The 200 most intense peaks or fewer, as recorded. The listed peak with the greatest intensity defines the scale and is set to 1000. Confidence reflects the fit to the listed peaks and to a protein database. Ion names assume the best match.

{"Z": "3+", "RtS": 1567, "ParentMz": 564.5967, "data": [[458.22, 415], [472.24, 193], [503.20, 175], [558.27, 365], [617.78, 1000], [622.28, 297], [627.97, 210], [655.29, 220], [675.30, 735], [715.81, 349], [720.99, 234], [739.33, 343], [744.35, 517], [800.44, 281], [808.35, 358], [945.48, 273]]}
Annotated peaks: 458.22 (b4); 617.78 (y10^2); 622.28 (y4); 675.30 (y11^2); 739.33 (y12^2); 808.35 (y6)
Top candidate: DVKDPESIADHM(+15.99)YR (0.90)
Elemental formula: C71H110N20O26S
Theoretical neutral mass: 1690.7621 Da
Backbone bonds with an ion: 5 of 13
Observed mass: 1690.768 Da
Residues whose order the peaks leave open: D1-V2, P5-I8, A9-D10, H11-R14

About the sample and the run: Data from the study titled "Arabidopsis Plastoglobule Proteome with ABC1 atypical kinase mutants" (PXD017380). Sample from Arabidopsis thaliana. Thylakoids pelleted from leaf homogenate; plastoglobules released by sonication and floated on sucrose, lyophilized; SDS-PAGE, lanes cut into 7 or 9 slices, in-gel trypsin digestion; label-free nano-LC-MS/MS on Q Exactive. The protein sample was treated with trypsin for digestion. Instrument = Q Exactive.